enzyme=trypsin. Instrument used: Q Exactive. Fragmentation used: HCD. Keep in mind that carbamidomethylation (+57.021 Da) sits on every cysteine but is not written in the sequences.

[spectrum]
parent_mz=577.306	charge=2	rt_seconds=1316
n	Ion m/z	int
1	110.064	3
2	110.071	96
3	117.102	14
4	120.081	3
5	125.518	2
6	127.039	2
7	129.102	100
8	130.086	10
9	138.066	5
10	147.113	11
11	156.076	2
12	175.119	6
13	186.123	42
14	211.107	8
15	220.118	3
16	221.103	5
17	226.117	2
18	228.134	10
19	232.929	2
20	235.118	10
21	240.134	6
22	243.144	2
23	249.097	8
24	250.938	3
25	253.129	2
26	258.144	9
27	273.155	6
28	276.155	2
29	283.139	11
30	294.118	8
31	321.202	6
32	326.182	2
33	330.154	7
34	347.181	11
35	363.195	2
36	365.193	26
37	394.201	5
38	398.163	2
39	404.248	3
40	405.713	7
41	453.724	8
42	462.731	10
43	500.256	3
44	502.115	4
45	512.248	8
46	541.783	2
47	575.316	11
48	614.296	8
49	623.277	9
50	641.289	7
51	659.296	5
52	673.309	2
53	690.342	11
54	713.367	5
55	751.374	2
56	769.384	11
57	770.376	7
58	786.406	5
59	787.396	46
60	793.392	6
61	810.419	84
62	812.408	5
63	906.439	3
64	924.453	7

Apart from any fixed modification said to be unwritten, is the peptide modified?
No, nothing to report.

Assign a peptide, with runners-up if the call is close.
ASGKPVNHSTR
Match confidence: 99%

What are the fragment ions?
110.071 -> Imm-H, 175.119 -> y1, 273.155 -> internal SGK, 326.182 -> b4-H2O, 363.195 -> y3, 405.713 -> y7²⁺, 500.256 -> y4, 541.783 -> y10²⁺, 614.296 -> y5, 713.367 -> y6, 793.392 -> y7-NH3, 810.419 -> y7

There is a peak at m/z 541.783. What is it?
The peak at m/z 541.783 is the ion y10²⁺, which here means the last 10 residues (SGKPVNHSTR), charge 2+.